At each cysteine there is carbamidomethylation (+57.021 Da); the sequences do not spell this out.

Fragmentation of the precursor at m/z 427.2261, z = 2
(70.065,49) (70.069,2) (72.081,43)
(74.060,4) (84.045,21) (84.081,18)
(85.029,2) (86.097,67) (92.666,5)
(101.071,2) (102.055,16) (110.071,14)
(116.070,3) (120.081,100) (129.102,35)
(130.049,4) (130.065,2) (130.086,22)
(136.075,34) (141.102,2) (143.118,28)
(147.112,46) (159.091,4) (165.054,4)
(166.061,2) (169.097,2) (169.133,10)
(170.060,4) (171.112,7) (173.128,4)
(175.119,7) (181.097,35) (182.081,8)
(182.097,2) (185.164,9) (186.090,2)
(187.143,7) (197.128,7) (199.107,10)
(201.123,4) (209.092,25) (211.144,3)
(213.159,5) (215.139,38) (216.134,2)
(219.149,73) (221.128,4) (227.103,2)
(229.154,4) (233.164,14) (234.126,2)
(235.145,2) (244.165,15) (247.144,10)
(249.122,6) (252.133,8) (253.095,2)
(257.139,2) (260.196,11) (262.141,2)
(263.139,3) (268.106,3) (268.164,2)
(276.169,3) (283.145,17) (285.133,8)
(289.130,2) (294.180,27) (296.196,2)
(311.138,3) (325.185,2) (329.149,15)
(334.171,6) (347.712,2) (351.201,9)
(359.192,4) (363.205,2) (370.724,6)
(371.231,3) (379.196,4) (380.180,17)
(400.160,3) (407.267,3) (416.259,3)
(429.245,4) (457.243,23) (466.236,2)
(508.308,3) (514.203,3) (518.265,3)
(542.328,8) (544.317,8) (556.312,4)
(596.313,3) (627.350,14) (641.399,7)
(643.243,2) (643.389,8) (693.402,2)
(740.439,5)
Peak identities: 147.112 (y1 +K); 294.180 (y2 +F); 457.243 (y3 +Y); 556.312 (y4 +V); 627.350 (y5 +A); 227.103 (b2 +EP); 129.102 (y1-H2O); 130.086 (y1-NH3); 276.169 (y2-H2O); 209.092 (b2-H2O); 379.196 (b4-H2O); 102.055 (a1); 199.107 (a2); 268.164 (internal PAV); 70.065 (Imm-P); 72.081 (Imm-V); 84.045 (Imm-E-H2O); 84.081 (Imm-K-NH3); 120.081 (Imm-F); 136.075 (Imm-Y)
Putative peptide: EPAVYFK (confidence 0.98)
Modified residues: none
Chemical formula: C42H60N8O11
Calculated monoisotopic mass: 852.4382 Da
Error: -0.6 ppm
Intensity explained: 44%
Bond coverage: 5 of 6
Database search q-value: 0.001
Protein match: Calreticulin (CALR, P27797)
Residues: 18-24
Protein's organism: Homo sapiens
Precursor neutral mass: 852.438 Da
Peptide ends: one end was not made by the enzyme

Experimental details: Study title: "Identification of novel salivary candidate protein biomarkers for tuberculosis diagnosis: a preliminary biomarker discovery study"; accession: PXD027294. Source species: Homo sapiens. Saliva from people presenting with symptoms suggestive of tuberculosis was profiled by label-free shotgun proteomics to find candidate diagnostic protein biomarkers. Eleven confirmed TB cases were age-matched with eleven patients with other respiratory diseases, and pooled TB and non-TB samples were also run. Sample conditions: material: saliva. The proteins underwent trypsin digestion. Spectra were acquired by HCD fragmentation; the instrument was Q Exactive.